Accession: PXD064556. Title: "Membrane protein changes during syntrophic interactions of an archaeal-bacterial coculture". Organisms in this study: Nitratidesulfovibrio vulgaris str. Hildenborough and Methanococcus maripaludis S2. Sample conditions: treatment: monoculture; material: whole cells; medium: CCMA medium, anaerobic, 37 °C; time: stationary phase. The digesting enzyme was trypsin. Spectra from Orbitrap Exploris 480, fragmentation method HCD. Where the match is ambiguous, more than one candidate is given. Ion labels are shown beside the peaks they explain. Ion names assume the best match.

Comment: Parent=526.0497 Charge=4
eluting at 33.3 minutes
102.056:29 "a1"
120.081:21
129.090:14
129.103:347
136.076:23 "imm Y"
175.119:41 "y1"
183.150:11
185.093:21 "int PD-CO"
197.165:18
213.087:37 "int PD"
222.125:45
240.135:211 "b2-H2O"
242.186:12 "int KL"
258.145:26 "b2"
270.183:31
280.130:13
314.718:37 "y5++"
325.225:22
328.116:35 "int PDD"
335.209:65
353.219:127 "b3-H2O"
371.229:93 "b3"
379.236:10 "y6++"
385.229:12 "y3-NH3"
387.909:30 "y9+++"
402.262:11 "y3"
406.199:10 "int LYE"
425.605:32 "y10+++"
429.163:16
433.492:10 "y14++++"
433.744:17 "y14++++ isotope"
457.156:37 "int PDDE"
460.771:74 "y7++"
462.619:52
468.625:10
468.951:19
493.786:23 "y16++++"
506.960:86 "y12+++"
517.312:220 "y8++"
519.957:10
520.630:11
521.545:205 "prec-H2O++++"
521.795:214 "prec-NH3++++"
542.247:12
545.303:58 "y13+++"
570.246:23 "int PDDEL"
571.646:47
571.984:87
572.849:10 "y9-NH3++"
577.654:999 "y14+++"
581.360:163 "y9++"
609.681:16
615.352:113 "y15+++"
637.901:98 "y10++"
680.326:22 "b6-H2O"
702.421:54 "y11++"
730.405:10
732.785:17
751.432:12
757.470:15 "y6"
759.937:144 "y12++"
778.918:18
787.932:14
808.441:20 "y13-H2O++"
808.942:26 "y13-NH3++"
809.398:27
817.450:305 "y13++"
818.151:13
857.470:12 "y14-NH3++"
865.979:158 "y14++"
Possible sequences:
  EKLPDDELKLYELIARR [0.99]
Matched intensity: 80%
Cleavages seen: 14 of 16
From protein: DNA topoisomerase 1 (topA, Q6LYN4)
Location: 374-390
Taxon: Methanococcus maripaludis
Order not fixed by the main ion series: A15-R16